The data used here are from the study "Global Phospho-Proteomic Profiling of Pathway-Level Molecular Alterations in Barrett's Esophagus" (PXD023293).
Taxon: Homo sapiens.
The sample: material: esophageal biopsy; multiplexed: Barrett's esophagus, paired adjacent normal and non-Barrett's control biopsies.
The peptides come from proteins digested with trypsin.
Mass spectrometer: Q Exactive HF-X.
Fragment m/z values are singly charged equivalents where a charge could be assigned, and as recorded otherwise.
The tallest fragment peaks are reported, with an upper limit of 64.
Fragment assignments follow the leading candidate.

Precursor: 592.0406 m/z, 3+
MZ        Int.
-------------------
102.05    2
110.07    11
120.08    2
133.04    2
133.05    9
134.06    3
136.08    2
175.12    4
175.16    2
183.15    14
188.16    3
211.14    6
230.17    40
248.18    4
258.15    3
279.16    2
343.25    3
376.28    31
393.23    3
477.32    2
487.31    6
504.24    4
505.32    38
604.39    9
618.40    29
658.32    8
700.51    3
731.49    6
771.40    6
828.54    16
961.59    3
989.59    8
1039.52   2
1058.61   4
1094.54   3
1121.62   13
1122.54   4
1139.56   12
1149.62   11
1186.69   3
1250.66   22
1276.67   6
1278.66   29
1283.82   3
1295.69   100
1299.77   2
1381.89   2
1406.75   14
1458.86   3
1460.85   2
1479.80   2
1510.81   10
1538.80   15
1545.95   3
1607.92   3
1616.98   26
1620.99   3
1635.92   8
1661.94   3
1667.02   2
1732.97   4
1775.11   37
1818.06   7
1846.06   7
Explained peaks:
y1 376.28
y8 1381.89
b1 393.23
b6 1186.69
b7 1299.77
Y immonium 136.08
cleaved tag 230.17
Ranking:
1. (+229.16)-YVSK(+229.16)YSLVK(+229.16): very likely
Mass error: -0.5 ppm | Intensity explained: 13% | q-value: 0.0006